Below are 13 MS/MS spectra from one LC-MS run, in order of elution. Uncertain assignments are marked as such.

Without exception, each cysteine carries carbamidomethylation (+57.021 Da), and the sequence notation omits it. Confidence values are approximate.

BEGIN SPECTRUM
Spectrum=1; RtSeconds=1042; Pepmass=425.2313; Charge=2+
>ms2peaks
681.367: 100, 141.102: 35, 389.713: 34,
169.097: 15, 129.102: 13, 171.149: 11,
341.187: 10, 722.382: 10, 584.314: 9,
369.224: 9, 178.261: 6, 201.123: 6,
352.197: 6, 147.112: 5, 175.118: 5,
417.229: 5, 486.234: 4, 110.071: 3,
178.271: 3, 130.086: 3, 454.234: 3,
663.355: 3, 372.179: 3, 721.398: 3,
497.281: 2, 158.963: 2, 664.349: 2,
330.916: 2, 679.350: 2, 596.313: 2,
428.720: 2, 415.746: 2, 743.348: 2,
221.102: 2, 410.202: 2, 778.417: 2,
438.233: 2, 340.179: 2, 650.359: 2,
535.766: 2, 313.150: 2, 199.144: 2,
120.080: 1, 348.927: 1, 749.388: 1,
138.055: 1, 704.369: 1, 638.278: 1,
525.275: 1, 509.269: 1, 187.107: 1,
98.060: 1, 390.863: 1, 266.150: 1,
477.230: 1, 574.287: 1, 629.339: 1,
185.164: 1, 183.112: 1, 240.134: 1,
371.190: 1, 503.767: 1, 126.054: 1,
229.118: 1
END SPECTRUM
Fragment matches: a2 141.102; b2 169.097; y1 175.118; b3 266.150; internal PSQ 313.150; y6++ 341.187; y3-NH3 352.197; y3 369.224; y7++ 389.713; internal PPSQ 410.202; y4 497.281; y5 584.314; y6-H2O 663.355; y6 681.367; y7 778.417
Proposed peptide: APPSQPPR (prob. 99%)
Protein: Contactin-1 (CNTN1, A0A096MQ08)

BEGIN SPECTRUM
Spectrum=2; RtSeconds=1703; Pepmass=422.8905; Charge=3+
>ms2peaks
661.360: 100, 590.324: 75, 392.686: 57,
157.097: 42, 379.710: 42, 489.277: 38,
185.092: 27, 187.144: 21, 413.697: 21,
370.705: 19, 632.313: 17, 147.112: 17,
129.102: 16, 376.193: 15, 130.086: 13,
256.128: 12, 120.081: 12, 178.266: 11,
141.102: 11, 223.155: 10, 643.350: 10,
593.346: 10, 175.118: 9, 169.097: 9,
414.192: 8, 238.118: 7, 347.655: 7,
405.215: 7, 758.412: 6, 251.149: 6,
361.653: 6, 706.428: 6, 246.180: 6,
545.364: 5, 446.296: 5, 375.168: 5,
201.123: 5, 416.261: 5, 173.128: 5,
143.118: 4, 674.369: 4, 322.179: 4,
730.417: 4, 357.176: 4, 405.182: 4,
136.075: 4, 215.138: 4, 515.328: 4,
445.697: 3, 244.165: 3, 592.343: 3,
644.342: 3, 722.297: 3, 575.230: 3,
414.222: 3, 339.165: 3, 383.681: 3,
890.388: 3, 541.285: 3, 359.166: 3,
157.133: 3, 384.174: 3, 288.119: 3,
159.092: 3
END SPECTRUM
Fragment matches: immonium F 120.081; y1-H2O 129.102; y1-NH3 130.086; y1 147.112; y4-NH3++ 215.138; y2 246.180; b5++ 288.119; b6++ 361.653; b8-H2O++ 445.697; y4 446.296; y5 545.364; b5 575.230; b6 722.297; b8-H2O 890.388
Proposed peptide: GNHHEFVSLVK (prob. 90%)
Protein: VPS26 retromer complex component B (VPS26B, A0A096N4Y0)

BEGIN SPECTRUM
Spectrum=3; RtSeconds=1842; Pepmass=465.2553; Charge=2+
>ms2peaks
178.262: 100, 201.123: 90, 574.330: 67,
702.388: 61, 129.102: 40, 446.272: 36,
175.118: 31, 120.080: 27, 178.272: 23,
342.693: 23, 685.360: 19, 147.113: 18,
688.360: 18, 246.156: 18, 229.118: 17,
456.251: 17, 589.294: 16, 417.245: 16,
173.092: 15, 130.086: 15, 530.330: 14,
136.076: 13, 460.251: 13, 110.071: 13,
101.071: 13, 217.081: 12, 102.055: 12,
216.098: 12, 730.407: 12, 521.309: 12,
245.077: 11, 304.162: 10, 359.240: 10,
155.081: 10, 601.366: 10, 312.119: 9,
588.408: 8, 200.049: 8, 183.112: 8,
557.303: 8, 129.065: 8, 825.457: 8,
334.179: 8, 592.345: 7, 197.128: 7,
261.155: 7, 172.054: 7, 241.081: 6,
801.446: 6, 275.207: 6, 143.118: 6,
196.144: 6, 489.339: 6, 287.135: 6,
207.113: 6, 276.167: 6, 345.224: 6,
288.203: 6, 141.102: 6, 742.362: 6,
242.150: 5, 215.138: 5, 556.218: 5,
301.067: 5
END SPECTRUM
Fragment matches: a1 101.071; immonium E 102.055; y1 175.118; b2 242.150; y2 246.156; y3 345.224; parent-H2O++ 456.251; y4 460.251; y5 589.294; y6 688.360; y7 801.446
Proposed peptide: QLVEDVAR (prob. 90%)
Protein: Protein tyrosine phosphatase receptor type N2 (PTPRN2, A0A096NDS6)
Apparently also in the isolation window: DLQQSIAR (2+, m/z 465.75): b2 229.118; y3 359.240; y4 446.272; y5 574.330; y6 702.388

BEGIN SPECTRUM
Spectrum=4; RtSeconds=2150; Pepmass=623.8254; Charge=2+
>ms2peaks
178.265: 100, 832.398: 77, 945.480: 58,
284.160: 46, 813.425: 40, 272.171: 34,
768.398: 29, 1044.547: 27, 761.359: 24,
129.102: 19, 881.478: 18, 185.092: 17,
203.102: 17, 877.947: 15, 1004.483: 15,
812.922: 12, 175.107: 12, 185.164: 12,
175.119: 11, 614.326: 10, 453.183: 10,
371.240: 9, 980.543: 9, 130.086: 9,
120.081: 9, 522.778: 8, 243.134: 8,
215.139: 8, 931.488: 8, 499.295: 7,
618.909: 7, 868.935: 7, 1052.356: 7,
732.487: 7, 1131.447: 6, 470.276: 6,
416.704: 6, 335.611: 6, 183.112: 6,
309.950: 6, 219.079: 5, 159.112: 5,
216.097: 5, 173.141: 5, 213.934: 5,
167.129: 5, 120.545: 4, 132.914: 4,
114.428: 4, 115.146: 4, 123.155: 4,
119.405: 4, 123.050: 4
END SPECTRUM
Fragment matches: a2 175.107; y1 175.119; b2-H2O 185.092; b2 203.102; internal AM[+15.9949] 219.079; y2 272.171; b3-H2O 284.160; y3 371.240; y7++ 416.704; y4 499.295; y9++ 522.778; y5 614.326; y6 761.359; y7-CH4SO 768.398; y7 832.398; y8-CH4SO 881.478; y8 945.480; y9 1044.547
Proposed peptide: TTVLAM[+15.9949]DQVPR (prob. 99%)
Protein: NAD(P) transhydrogenase, mitochondrial (NNT, A0A096MVZ3)

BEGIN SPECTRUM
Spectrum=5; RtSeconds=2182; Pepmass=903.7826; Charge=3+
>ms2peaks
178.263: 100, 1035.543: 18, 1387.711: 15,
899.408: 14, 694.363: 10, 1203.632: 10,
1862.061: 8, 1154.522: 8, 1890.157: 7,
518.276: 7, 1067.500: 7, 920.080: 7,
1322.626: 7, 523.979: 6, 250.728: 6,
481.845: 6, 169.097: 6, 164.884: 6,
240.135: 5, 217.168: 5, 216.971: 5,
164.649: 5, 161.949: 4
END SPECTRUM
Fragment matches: internal PAA 240.135; y10++ 518.276; y14++ 694.363; b9 899.408; y10 1035.543; b11 1067.500; b12 1154.522; y12 1203.632; b14 1322.626; y14 1387.711
Proposed peptide: ASDEKEPAAPASPAPSPAPSPTPSPPQK (prob. 60%)

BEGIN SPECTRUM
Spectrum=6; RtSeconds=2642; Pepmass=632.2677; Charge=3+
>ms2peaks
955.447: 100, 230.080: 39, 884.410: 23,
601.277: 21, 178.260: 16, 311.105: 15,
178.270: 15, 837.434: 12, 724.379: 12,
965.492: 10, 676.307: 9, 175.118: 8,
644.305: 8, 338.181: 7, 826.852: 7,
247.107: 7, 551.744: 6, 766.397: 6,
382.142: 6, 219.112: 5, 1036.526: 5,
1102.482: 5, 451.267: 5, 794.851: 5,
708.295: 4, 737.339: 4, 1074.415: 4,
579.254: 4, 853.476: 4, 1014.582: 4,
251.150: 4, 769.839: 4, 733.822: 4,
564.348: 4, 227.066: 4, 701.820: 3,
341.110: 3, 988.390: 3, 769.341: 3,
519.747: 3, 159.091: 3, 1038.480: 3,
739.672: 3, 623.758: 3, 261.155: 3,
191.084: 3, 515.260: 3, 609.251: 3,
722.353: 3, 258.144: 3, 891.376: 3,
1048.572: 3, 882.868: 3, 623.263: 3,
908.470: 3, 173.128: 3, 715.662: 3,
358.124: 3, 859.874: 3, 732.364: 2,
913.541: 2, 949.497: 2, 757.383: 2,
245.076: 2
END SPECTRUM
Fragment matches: y1 175.118; b3 358.124; y4-CH4SO 515.260; y4 579.254; y10-CH4SO++ 644.305; y10++ 676.307; y11-CH4SO++ 701.820; y5 708.295; y11++ 733.822; y12-CH4SO++ 737.339; y6-CH4SO 757.383; y12++ 769.341; y12++ 13C 769.839; y13-CH4SO++ 794.851; y13++ 826.852; y14-NH3++ 882.868; y14++ 891.376; b9 1074.415
Proposed peptide: [+42.0106]-AEDADMRNELEEM[+15.9949]QR (prob. 90%)
Protein: Multifunctional fusion protein (SNAP25, A0A096NVI2)

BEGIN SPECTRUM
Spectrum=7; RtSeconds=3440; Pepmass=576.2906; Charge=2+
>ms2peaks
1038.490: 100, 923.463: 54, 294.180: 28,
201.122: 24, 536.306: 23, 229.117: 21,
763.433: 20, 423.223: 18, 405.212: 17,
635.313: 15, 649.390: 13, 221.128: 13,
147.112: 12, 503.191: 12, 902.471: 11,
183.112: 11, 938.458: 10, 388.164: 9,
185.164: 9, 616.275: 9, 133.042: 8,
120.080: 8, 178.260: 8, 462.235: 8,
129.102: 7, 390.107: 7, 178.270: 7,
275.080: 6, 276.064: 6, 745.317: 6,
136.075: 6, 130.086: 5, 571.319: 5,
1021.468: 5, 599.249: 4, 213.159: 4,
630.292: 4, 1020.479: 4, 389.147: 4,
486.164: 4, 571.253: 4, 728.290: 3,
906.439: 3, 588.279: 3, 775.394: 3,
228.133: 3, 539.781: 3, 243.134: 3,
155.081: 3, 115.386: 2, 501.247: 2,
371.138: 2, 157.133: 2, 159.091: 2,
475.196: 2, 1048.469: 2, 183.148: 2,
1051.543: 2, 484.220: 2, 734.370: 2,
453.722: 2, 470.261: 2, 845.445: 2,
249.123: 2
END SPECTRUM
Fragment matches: immonium F 120.080; y1-H2O 129.102; y1-NH3 130.086; immonium C(cam) 133.042; y1 147.112; a2 201.122; internal NL 228.133; b2 229.117; internal LE 243.134; internal CN 275.080; internal DC 276.064; y2 294.180; b3-H2O 371.138; internal CNL 388.164; b3 389.147; internal DCN 390.107; y3-H2O 405.212; y3 423.223; y7-NH3++ 453.722; y7++ 462.235; internal NLLE 470.261; a4 475.196; b4-NH3 486.164; internal CNLL 501.247; b4 503.191; y4 536.306; a5 588.279; b5-NH3 599.249; b5 616.275; y5 649.390; y6 763.433; y7-NH3 906.439; y7 923.463; y8-H2O 1020.479; y8-NH3 1021.468; y8 1038.490
Proposed peptide: IDCNLLEFK (prob. 99%)
Protein: V-type proton ATPase subunit C (ATP6V1C1, A0A096N107)

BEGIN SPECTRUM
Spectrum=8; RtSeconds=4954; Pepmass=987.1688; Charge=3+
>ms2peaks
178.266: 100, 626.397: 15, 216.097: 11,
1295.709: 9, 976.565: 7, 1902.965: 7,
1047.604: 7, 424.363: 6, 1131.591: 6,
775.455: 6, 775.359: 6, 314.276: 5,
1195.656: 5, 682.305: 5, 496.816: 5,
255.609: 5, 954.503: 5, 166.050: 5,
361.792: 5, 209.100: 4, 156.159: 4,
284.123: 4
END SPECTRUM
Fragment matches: b2 216.097; internal PAD 284.123; y6 626.397; b7-NH3 682.305; y10 976.565; y11 1047.604; y13 1295.709
Proposed peptide: TNTPADVFIVFTDNETFAGGVHPAVALR (prob. 60%)

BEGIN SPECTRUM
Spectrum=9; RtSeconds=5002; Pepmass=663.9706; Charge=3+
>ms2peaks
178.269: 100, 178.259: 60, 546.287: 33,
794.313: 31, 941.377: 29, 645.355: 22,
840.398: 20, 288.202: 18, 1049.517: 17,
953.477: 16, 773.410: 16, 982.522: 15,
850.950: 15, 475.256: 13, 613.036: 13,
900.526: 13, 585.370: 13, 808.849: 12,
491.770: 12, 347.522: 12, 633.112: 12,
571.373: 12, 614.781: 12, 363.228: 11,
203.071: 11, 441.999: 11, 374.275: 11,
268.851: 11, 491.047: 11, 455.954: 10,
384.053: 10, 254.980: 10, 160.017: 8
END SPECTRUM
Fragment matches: y2 288.202; y4 546.287; y5 645.355; y6 773.410; b6 794.313; b7 941.377; y8 1049.517
Proposed peptide: DRFMDEFFEQVEEIR (prob. 90%)
Protein: Syntaxin-1A (STX1A, A0A096MXE1)

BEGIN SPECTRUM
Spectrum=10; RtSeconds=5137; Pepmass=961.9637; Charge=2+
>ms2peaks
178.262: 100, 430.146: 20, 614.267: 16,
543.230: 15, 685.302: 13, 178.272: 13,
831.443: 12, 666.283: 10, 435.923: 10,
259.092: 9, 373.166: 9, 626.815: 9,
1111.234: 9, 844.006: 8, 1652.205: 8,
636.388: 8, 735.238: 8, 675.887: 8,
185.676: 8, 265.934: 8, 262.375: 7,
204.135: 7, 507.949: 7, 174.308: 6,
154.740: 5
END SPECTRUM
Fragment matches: y2 204.135; b2 259.092; b6 685.302
Proposed peptide: EEEPLSSIYGVPTTSEGK (prob. 60%)

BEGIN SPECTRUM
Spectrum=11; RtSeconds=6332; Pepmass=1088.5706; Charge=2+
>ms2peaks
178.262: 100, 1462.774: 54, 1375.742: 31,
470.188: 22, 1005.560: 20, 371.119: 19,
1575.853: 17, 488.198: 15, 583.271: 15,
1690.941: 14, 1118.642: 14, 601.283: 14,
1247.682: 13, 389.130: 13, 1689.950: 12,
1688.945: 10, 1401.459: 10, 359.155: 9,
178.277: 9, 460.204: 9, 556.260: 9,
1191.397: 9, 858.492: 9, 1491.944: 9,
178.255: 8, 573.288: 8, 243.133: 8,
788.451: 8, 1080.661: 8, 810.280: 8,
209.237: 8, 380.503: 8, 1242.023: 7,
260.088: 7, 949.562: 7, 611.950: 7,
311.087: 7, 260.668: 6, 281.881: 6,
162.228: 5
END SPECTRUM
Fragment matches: internal EI 243.133; internal SGD 260.088; internal SGDV 359.155; b4-H2O 371.119; b4 389.130; a5 460.204; b5-H2O 470.188; b5 488.198; a6 573.288; b6-H2O 583.271; b6 601.283; y8 858.492; y9 1005.560; y10 1118.642; y11 1247.682; y13 1375.742; y14 1462.774; y15 1575.853; y16 1688.945; y16 13C 1689.950; y16 13C2 1690.941
Proposed peptide: ESGDVLLSGAEIFAELGEVIK (prob. 90%)
Protein: Ketimine reductase mu-crystallin (CRYM, A0A8I5NPW9)

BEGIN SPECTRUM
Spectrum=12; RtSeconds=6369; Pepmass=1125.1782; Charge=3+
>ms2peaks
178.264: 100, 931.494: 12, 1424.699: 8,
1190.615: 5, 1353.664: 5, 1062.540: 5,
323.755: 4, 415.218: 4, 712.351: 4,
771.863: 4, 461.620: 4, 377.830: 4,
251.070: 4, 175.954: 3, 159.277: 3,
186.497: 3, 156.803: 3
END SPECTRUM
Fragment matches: y8 931.494; y9 1062.540; y11 1353.664; y12 1424.699
Proposed peptide: LCGGDDDAAGQFFPEAAQVAYQMWELSAVAR (prob. 60%)

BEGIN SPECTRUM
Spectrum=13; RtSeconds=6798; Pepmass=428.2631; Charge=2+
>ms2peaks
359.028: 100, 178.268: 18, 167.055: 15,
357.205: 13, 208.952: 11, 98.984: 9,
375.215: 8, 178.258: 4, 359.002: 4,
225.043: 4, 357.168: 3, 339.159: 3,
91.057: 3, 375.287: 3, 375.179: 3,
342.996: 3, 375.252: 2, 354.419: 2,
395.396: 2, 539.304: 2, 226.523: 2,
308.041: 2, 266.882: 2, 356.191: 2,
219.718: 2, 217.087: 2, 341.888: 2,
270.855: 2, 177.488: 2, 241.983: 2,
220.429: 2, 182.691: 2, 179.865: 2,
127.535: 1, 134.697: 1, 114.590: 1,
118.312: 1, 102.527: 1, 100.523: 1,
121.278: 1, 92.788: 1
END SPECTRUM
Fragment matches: b4 539.304
Proposed peptide: RPWVLGK (prob. 60%)

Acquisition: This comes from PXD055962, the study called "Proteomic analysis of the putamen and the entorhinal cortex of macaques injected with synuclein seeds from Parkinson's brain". The digesting enzyme was trypsin. Fragmentation by HCD; spectra measured on Orbitrap Fusion Lumos.